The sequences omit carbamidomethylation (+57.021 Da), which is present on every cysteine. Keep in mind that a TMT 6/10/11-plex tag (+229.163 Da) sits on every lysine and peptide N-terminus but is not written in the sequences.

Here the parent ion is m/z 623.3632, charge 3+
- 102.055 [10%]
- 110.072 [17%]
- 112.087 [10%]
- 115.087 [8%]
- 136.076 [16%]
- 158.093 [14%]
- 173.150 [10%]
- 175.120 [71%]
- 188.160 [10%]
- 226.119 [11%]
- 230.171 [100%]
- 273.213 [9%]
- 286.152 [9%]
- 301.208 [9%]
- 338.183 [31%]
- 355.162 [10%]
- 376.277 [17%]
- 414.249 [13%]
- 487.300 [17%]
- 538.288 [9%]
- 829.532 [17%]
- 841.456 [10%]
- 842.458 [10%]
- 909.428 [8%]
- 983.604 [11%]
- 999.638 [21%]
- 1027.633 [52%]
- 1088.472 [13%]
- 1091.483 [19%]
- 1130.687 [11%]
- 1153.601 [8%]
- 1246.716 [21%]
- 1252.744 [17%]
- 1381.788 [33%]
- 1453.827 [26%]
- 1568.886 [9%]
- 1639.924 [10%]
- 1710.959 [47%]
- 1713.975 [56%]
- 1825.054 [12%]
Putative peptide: AGKGGPTPQEAIQR, near certain
Modified residues: only the fixed ones
Calculated mass: 1867.0681 Da
Precursor error: -0.2 ppm
Matched intensity: 53%
Backbone bonds with an ion: 7 of 13
Protein match: Charged multivesicular body protein 4b (CHMP4B, Q9H444)
Residues: 15-28
Taxon: Homo sapiens
Peak labels: 175.120: y1, 487.300: y4, 841.456: y7, 1153.601: y11, 301.208: b1, 829.532: b5, 1027.633: b7, 1252.744: b9, 1381.788: b10, 158.093: y1-NH3, 286.152: y2-NH3, 273.213: a1, 999.638: a7, 355.162: internal PQE, 102.055: imm E, 112.087: imm R-NH3, 230.171: cleaved tag, 842.458: y7 isotope

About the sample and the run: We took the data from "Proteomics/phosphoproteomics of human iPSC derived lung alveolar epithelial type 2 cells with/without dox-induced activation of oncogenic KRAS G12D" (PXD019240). Species: Homo sapiens. Sample details: strain: iPSC line with NKX2-1 GFP and SFTPC tdTomato reporters; material: iPSC-derived alveolar epithelial type 2 cells; genotype: doxycycline-inducible KRAS G12D in AAVS1; extract: whole proteome; tmt mix: doxycycline vs vehicle. Protein cleavage by trypsin. The spectra were recorded on Q Exactive HF-X. Charge deconvolution was applied to those fragments whose charge was readable.